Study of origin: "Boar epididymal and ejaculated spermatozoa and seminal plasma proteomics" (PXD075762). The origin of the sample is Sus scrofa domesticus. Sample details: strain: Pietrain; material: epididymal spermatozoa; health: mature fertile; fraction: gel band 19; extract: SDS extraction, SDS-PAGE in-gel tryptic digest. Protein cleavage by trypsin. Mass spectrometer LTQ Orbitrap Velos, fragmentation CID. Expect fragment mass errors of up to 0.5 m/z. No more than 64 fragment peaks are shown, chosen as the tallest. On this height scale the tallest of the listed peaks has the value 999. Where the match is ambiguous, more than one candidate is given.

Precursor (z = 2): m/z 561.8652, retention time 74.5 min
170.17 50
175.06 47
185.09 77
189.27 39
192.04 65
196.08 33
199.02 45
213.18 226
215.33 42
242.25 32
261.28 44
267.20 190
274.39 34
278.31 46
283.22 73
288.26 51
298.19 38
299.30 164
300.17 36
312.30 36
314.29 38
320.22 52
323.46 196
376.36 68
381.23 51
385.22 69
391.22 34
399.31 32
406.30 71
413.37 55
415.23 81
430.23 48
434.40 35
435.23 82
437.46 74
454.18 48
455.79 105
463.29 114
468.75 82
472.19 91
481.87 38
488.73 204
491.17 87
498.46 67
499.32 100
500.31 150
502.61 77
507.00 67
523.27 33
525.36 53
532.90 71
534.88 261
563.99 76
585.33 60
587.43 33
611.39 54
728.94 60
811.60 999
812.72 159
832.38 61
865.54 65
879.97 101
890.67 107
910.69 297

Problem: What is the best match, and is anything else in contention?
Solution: VLVPELALLR [secure, 99%]

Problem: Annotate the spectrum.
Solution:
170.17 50 unassigned
175.06 47 y1
185.09 77 unassigned
189.27 39 unassigned
192.04 65 unassigned
196.08 33 unassigned
199.02 45 unassigned
213.18 226 b2
215.33 42 unassigned
242.25 32 unassigned
261.28 44 unassigned
267.20 190 unassigned
274.39 34 unassigned
278.31 46 unassigned
283.22 73 unassigned
288.26 51 y2
298.19 38 unassigned
299.30 164 unassigned
300.17 36 unassigned
312.30 36 b3
314.29 38 unassigned
320.22 52 unassigned
323.46 196 unassigned
376.36 68 unassigned
381.23 51 a4
385.22 69 unassigned
391.22 34 b4-H2O
399.31 32 unassigned
406.30 71 unassigned
413.37 55 unassigned
415.23 81 unassigned
430.23 48 unassigned
434.40 35 unassigned
435.23 82 unassigned
437.46 74 unassigned
454.18 48 unassigned
455.79 105 y8(2+)
463.29 114 unassigned
468.75 82 unassigned
472.19 91 y4
481.87 38 unassigned
488.73 204 unassigned
491.17 87 unassigned
498.46 67 unassigned
499.32 100 unassigned
500.31 150 unassigned
502.61 77 unassigned
507.00 67 unassigned
523.27 33 unassigned
525.36 53 unassigned
532.90 71 unassigned
534.88 261 unassigned
563.99 76 unassigned
585.33 60 y5
587.43 33 unassigned
611.39 54 unassigned
728.94 60 unassigned
811.60 999 y7
812.72 159 y7 iso1
832.38 61 unassigned
865.54 65 unassigned
879.97 101 unassigned
890.67 107 unassigned
910.69 297 y8

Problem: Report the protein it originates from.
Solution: 1-phosphatidylinositol 4,5-bisphosphate phosphodiesterase delta-4 (PLCD4, Q8SPR7), residues 701 to 710; the same sequence is also encoded elsewhere (other genes: 2).